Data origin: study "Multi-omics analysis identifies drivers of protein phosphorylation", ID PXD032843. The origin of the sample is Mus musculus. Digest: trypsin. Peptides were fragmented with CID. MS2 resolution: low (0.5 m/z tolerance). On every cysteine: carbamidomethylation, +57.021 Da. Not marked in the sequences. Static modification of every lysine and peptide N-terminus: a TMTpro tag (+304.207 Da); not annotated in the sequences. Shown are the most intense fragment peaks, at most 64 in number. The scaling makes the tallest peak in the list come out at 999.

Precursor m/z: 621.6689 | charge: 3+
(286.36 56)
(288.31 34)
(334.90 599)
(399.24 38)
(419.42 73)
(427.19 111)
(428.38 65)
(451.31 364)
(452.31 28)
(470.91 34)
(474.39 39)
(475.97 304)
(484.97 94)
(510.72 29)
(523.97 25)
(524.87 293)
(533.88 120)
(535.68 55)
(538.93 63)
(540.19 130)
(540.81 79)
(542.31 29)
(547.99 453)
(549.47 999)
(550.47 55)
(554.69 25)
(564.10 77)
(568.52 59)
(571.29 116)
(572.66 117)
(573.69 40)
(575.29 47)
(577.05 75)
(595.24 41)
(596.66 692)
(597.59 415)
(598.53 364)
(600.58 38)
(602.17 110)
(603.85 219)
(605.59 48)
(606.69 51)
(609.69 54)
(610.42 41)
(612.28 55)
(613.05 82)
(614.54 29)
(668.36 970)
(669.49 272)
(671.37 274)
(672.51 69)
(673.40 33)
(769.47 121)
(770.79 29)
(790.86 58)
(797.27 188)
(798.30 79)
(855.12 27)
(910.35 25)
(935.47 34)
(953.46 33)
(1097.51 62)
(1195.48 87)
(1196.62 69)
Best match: ALS[Phospho]LPSLEPPGELR [95%]
Explained intensity: 53%
Protein match: Docking protein 3 (Dok3, Q9QZK7)
Species: Mus musculus
Order not shown by the fragments: A1-L4, P5-S6, G11-E12, L13-R14
Marked peaks:
* 288.31 = y2 +LR
* 474.39 = y4 +GE
* 571.29 = y5 +P
* 668.36 = y6 +P
* 334.90 = y6^2+
* 797.27 = y7 +E
* 910.35 = y8 +L
* 547.99 = y10^2+ +PS
* 769.47 = b4
* 953.46 = b6 +PS
* 533.88 = b7^2+ +L
* 1195.48 = b8 +E
* 671.37 = b4-H3PO4
* 935.47 = b6-H2O
* 484.97 = b7-H3PO4^2+
* 524.87 = b7-H2O^2+
* 549.47 = b8-H3PO4^2+
* 669.49 = y6 13C
* 672.51 = b4-H3PO4 13C
* 798.30 = y7 13C
* 1196.62 = b8 13C